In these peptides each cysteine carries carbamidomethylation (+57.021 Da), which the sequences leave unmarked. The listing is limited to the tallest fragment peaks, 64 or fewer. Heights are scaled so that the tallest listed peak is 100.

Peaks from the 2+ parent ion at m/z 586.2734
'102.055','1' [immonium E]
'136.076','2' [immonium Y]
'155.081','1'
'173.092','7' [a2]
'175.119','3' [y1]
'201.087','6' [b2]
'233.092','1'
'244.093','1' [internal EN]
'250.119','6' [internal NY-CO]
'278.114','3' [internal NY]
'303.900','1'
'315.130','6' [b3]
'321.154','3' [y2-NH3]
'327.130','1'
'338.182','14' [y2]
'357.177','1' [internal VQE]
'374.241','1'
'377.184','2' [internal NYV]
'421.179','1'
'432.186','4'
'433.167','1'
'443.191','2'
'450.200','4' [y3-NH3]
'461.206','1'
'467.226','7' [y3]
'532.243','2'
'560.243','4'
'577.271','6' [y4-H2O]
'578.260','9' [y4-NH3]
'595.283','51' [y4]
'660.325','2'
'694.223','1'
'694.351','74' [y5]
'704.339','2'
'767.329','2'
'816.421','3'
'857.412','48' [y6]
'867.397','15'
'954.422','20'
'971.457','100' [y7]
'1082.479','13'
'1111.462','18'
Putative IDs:
#1 AENYVQEYR [secure]
PTMs: none
Elemental formula: C51H74N14O18
Matched intensity: 78%
Backbone bonds with an ion: 7 of 8
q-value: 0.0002
Observed mass: 1170.532 Da

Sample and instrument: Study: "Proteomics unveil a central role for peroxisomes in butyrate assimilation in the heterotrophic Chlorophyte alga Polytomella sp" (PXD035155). The sample material stems from Polytomella sp. SAG 198.80. Recorded for this sample: strain: SAG 198.80; material: cells; medium: HBP medium with butyrate (1 gC/L); time: exponential growth phase. The proteins underwent trypsin digestion. MS/MS acquired on Q Exactive HF.